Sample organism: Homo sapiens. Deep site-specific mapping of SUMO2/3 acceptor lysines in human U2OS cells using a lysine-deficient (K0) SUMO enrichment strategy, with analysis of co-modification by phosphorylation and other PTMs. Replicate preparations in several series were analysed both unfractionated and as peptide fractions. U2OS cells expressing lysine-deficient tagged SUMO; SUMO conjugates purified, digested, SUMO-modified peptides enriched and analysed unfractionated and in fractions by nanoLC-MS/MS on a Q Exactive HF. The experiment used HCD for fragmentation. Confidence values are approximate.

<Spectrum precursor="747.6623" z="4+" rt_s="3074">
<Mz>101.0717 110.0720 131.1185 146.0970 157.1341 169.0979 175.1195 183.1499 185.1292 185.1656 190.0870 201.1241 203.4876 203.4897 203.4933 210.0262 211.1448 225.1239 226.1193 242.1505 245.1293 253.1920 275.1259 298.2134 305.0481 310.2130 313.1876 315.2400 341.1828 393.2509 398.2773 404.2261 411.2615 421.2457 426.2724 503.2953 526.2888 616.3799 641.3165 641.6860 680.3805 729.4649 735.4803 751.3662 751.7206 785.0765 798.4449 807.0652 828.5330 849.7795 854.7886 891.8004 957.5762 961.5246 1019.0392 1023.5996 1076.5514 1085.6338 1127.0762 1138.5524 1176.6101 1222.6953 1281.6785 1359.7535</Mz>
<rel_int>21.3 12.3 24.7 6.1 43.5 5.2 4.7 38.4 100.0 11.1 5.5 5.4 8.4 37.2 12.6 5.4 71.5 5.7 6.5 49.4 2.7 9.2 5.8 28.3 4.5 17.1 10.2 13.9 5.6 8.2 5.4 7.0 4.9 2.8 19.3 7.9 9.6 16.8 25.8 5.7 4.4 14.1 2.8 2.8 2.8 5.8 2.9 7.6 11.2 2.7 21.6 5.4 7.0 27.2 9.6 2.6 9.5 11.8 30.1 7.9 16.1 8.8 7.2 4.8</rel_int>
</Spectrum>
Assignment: IALQPLVTDDPTQVHHHQEVILVQTR
ID confidence: firm
Also possible: none
Modifications: none; Formula: C132H215N39O40; Calculated mass: 2986.5989 Da; Precursor error: +7.1 ppm; Bond coverage: 19 of 25; Taxon: Homo sapiens
Matched peaks: 175.1195 (y1+); 404.2261 (y3+); 503.2953 (y4+); 616.3799 (y5+); 729.4649 (y6+); 828.5330 (y7+); 957.5762 (y8+); 1085.6338 (y9+); 1222.6953 (y10+); 1359.7535 (y11+); 680.3805 (y11++); 798.4449 (y13++); 961.5246 (y16++); 1019.0392 (y17++); 1076.5514 (y18++); 1127.0762 (y19++); 751.7206 (y19+++); 1176.6101 (y20++); 1281.6785 (y22++); 854.7886 (y22+++); 185.1292 (b2+); 298.2134 (b3+); 426.2724 (b4+); 735.4803 (b7+); 157.1341 (a2+); 398.2773 (a4+); 183.1499 (int. PL-CO); 201.1241 (int. VT); 211.1448 (int. PL); 226.1193 (int. QP); 242.1505 (int. LQ); 275.1259 (int. HH); 310.2130 (int. PLV); 313.1876 (int. ALQ); 411.2615 (int. PLVT); 526.2888 (int. PLVTD); 641.3165 (int. PLVTDD); 101.0717 (Imm-Q); 110.0720 (Imm-H)